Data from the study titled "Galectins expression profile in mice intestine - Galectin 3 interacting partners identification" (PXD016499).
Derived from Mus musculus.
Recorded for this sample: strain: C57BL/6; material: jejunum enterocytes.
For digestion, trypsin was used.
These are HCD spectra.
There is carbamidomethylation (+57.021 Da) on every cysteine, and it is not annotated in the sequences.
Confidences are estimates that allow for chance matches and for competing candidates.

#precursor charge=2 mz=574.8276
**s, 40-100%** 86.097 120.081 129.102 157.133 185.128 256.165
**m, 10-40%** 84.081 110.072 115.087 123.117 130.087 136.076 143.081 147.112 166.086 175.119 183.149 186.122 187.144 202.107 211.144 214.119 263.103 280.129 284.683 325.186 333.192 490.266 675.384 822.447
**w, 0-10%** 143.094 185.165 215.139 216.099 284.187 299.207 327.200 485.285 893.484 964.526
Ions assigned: 84.081 imm. K-NH3; 86.097 imm. L/I; 115.087 internal AA-CO; 120.081 imm. F; 143.081 internal AA; 157.133 a2+; 166.086 y1+; 183.149 internal PI-CO; 185.128 b2+; 186.122 internal GK; 211.144 internal PI; 214.119 internal AAA; 256.165 b3+; 263.103 y2-NH3+; 280.129 y2+; 299.207 a4+; 325.186 internal PIN; 327.200 b4+; 333.192 internal FGK; 490.266 y4+; 675.384 y6+; 822.447 y7+; 893.484 y8+; 964.526 y9+
Top hit: LAAAFGKPINF (0.99)
Modified residues: none; Molecular formula: C56H85N13O13; Calculated monoisotopic mass: 1147.6390 Da; Precursor mass error: +1.5 ppm; Explained intensity: 72%; Bonds covered: 7 of 10; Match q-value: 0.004; Protein match: Dihydrolipoyl dehydrogenase, mitochondrial (Dld, O08749); Species: Mus musculus; Precursor neutral mass: 1147.641 Da; Order not fixed by the main ion series: L1-A2, G6-K7, P8-I9